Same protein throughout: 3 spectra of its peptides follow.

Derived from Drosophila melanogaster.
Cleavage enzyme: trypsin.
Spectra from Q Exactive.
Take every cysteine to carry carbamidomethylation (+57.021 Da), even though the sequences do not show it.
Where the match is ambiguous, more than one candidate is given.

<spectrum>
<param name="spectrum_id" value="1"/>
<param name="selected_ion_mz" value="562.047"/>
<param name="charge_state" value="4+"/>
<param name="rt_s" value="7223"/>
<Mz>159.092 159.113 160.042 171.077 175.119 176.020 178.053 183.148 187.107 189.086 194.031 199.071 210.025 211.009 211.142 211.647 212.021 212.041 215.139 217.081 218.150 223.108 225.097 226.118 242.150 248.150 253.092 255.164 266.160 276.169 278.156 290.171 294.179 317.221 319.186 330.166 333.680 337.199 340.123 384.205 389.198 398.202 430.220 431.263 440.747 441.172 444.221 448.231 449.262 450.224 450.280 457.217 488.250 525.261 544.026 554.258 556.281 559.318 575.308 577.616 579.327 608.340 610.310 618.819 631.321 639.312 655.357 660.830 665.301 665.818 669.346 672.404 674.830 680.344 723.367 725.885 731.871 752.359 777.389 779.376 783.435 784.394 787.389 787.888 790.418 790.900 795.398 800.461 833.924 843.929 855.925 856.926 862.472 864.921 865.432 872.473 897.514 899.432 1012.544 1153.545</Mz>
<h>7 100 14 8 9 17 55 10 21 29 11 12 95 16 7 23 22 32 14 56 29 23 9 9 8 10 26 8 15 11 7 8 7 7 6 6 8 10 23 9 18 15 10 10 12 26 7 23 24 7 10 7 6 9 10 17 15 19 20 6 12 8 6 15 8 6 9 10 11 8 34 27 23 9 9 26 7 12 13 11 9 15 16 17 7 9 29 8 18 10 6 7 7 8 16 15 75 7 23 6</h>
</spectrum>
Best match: HKALESEITSHDPQLQNVAK
How sure: 0.99
Identified fragments:
159.11 y3++
171.08 internal TS-H2O
189.09 internal TS
199.07 internal ES-H2O
215.14 internal IT
217.08 internal ES
218.15 y2
225.10 internal SH
226.12 internal PQ
242.15 internal QL
248.15 b2-H2O
253.09 internal HD
266.16 b2
290.17 b5++
317.22 y3
319.19 b3-H2O
330.17 internal LES
333.68 b6++
337.20 b3
340.12 internal SHD
389.20 b7-H2O++
398.20 b7++
431.26 y4
440.75 y8-NH3++
441.17 internal TSHD
449.26 y8++
450.22 b12+++
450.28 b4
525.26 b14+++
556.28 y15+++
559.32 y5
575.31 y10++
579.33 b5
610.31 y11-NH3++
618.82 y11++
660.83 y12-NH3++
665.82 b12-H2O++
669.35 y12++
672.40 y6
674.83 b12++
723.37 b13++
725.89 y13++
777.39 b7-H2O
783.44 y7-NH3
787.39 b14++
787.89 b14++ M+1
790.42 y14++
795.40 b7
800.46 y7
833.92 y15++
843.93 b15++
897.51 y8
899.43 b16-NH3++
1012.54 y9

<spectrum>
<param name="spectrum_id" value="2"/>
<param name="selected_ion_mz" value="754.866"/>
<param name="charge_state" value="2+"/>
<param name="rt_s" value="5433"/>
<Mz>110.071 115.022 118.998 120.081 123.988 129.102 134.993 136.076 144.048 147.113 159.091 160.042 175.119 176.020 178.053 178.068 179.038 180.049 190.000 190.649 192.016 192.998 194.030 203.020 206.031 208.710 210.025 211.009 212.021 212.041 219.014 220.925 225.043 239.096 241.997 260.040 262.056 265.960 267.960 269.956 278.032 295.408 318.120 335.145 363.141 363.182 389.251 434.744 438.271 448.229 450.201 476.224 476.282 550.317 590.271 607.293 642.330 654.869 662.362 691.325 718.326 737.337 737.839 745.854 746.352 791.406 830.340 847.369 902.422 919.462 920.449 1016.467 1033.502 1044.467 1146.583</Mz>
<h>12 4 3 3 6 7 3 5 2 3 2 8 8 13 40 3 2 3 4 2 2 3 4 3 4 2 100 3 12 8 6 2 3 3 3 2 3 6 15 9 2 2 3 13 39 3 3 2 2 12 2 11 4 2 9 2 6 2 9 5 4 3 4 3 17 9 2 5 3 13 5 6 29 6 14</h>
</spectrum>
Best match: [Gln->pyro-Glu]-QNHLNQEWSTLR
How sure: 0.99
Identified fragments:
110.07 H immonium
159.09 W immonium
175.12 y1
335.15 a3
363.14 b3
389.25 y3
448.23 a4
476.22 b4
476.28 y4
590.27 b5
642.33 y10++
662.36 y5
718.33 b6
745.85 precursor-H2O++
746.35 precursor-NH3++
791.41 y6
830.34 b7-NH3
847.37 b7
919.46 y7
1033.50 y8
1146.58 y9

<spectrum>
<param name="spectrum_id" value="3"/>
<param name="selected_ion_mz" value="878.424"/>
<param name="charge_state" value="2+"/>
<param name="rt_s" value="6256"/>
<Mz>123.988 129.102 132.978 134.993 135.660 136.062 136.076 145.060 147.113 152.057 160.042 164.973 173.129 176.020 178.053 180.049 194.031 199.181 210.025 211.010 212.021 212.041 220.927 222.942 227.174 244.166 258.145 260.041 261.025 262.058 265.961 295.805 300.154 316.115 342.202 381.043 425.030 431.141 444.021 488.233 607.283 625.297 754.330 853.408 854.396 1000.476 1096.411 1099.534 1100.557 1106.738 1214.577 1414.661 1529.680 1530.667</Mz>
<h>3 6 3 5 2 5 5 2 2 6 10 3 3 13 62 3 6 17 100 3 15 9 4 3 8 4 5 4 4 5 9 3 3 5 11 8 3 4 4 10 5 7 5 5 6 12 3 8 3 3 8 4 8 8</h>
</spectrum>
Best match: LLDAEDVFVEHPDEK
How sure: 0.99
Identified fragments:
129.10 y1-H2O
147.11 y1
199.18 a2
227.17 b2
258.15 y2-H2O
300.15 internal LDA
316.12 internal DAE
342.20 b3
431.14 internal DAED
488.23 y4
607.28 y5-H2O
625.30 y5
754.33 y6
853.41 y7
1000.48 y8
1099.53 y9
1214.58 y10
1414.66 y12
1529.68 y13

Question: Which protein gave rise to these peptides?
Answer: Spectrin beta chain (beta-Spec, Q00963).